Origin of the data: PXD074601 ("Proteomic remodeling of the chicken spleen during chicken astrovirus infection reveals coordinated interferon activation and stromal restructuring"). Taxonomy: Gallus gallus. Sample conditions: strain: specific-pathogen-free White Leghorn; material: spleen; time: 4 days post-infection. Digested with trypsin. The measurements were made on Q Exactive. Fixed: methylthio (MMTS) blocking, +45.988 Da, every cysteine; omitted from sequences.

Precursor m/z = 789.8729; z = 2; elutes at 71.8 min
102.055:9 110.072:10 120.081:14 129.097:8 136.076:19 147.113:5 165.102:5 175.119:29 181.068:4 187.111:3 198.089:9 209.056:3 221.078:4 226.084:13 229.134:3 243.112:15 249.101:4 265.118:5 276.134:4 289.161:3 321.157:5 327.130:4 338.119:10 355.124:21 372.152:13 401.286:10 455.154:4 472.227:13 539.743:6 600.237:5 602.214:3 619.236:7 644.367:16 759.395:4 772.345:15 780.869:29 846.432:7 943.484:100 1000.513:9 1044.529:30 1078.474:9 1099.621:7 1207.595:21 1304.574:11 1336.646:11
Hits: {"QNEYTPSDQDLLR": "99%"}
Theoretical neutral mass: 1577.7322 Da
Error: -0.6 ppm
Backbone bonds with an ion: 9 of 12
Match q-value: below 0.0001
Fragment ions: 175.12 = y1; 401.29 = y3; 644.37 = y5; 759.40 = y6; 846.43 = y7; 943.48 = y8; 1044.53 = y9; 1207.60 = y10; 1336.65 = y11; 243.11 = b2; 372.15 = b3; 226.08 = b2-NH3; 355.12 = b3-NH3; 619.24 = b5-NH3; 780.87 = precursor-H2O^2+; 265.12 = internal YT; 102.06 = immonium E; 136.08 = immonium Y